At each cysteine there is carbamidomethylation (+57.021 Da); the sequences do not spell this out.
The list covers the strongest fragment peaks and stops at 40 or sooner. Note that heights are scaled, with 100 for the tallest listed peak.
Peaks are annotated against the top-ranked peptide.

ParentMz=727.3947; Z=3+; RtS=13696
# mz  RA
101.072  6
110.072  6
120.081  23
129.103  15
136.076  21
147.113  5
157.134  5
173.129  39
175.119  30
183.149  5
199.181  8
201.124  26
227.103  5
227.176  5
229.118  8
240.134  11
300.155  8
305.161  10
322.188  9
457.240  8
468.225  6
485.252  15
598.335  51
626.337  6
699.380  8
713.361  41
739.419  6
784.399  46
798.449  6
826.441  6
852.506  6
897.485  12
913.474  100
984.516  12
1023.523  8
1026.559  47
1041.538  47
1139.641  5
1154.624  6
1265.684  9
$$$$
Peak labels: 175.12 = y1 +R, 322.19 = y2 +F, 485.25 = y3 +Y, 598.34 = y4 +L, 713.36 = y5 +D, 784.40 = y6 +A, 897.49 = y7 +L, 984.52 = y8 +S, 1041.54 = y9 +G, 1154.62 = y10 +L, 201.12 = b2 +SL, 699.38 = b6, 798.45 = b7 +V, 913.47 = b8 +D, 457.24 = b8++, 1026.56 = b9 +L, 1139.64 = b10 +L, 305.16 = y2-NH3, 468.23 = y3-NH3, 1023.52 = y9-H2O, 1265.68 = b12-H2O, 173.13 = a2, 199.18 = internal-LL-CO, 227.18 = internal-LL, 229.12 = internal-DL, 300.16 = internal-LAD, 120.08 = imm(F), 136.08 = imm(Y)
Possible sequences: {"SLLRDNVDLLGSLADLYFR": "99%"}
Chemical formula: C98H158N26O30
Bonds covered: 14 of 18
From protein: Anaphase-promoting complex subunit 7 (ANAPC7, Q9UJX3)
Location: 231-249
Species: Homo sapiens
Observed mass: 2179.162 Da

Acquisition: Source species: Homo sapiens. The sample: material: peripheral blood mononuclear cells; treatment: untreated control; extract: nuclear proteins; method: Q Exactive LC-MS/MS. Protease: trypsin. How were the ions fragmented? By HCD.